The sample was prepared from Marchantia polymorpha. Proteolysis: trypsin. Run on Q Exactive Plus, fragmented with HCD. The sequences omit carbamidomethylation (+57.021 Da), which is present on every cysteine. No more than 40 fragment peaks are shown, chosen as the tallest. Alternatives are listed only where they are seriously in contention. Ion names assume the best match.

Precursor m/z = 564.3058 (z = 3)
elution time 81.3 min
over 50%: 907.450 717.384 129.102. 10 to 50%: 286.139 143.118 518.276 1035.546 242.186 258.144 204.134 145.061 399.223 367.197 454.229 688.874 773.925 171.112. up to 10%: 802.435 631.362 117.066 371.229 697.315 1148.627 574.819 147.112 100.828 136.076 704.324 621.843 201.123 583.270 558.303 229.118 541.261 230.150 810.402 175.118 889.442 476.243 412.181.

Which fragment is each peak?
y1 at 147.112 | y2 at 204.134 | y3 at 367.197 | y5 at 583.270 | y6 at 697.315 | y7 at 810.402 | y8 at 907.450 | y8++ at 454.229 | y9 at 1035.546 | y9++ at 518.276 | y10 at 1148.627 | y10++ at 574.819 | y11++ at 631.362 | y12++ at 688.874 | y13++ at 717.384 | y14++ at 773.925 | y15++ at 802.435 | b2 at 145.061 | b3 at 258.144 | y1-H2O at 129.102 | y8-H2O at 889.442 | b5-H2O at 412.181 | a2 at 117.066 | a3 at 230.150 | precursor-H2O+++ at 558.303 | GI-CO internal at 143.118 | GI internal at 171.112 | DI-CO internal at 201.123 | DI internal at 229.118 | LK internal at 242.186 | IGD internal at 286.139 | IGDI internal at 399.223 | PLNSE internal at 541.261 | PLNSEY internal at 704.324 | imm Y at 136.076

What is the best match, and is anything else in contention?
SGIGDILKPLNSEYGK, 0.99

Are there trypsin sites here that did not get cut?
The peptide contains none.